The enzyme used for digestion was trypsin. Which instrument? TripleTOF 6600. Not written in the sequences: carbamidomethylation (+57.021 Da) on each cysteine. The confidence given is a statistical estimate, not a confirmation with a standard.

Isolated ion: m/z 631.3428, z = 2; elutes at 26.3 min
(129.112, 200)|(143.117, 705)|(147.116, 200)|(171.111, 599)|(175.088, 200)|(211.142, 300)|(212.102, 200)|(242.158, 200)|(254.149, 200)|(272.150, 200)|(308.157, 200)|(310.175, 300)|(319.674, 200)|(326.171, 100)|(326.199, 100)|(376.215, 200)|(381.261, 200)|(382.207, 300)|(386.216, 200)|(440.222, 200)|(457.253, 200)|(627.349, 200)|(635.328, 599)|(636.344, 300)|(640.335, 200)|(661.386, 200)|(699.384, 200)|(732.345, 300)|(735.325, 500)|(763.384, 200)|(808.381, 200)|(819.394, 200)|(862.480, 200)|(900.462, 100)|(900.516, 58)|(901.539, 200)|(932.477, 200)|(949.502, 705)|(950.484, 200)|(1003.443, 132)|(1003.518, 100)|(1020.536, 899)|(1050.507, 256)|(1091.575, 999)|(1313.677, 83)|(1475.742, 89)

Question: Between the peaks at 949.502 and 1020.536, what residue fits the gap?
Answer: For a gap of 71.034, the match is alanine (A), with residue mass 71.037.

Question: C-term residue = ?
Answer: That is lysine (K).

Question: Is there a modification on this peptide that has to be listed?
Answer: No, none to report.

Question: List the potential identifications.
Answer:
1. VAAASLNPIDYK, confident, 99%

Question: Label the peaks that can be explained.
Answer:
143.117: a(2)
171.111: b(2)
212.102: NP internal
310.175: y(2)
326.171: PID internal
382.207: b(5)-H2O
627.349: b(7)
635.328: y(5)
732.345: y(6)-NH3
862.480: y(7)
932.477: y(8)-NH3
949.502: y(8)
1003.518: y(9)-NH3
1020.536: y(9)
1091.575: y(10)